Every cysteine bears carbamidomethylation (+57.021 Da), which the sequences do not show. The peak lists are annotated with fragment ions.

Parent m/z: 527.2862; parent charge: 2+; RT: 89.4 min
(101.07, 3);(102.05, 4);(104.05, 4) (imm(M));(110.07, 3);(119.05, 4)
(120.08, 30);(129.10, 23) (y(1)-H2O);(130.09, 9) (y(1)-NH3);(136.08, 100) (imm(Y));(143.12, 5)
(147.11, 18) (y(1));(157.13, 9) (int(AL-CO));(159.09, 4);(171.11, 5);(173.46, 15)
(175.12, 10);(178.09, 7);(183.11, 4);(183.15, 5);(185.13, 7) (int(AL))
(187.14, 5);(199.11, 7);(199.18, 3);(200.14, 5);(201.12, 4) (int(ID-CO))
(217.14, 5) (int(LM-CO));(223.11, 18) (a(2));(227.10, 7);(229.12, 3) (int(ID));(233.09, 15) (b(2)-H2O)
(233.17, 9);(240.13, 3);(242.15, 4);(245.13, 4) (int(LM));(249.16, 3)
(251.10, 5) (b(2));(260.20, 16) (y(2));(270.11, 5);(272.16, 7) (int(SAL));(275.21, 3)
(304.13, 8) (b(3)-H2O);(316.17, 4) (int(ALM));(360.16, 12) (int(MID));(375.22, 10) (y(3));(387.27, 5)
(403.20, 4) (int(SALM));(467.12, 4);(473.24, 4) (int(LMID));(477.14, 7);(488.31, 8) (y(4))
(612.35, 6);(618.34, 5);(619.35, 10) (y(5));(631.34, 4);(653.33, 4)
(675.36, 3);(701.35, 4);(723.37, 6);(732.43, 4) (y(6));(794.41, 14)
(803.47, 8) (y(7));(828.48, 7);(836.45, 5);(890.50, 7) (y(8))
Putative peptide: YSALMIDLK - 99%
Modified residues: none | Chemical formula: C48H80N10O14S | Theoretical neutral mass: 1052.5576 Da | Explained intensity: 59% | Bond coverage: 8 of 8 | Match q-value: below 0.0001

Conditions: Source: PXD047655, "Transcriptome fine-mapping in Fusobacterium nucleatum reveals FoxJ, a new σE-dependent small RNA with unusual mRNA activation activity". Sampled organism(s): Fusobacterium nucleatum subsp. nucleatum ATCC 23726. The sample: strain: ATCC 23726; material: cells; genome: NZ_CP028109.1. Digestion: trypsin. Instrument = Orbitrap Fusion; fragmentation = HCD.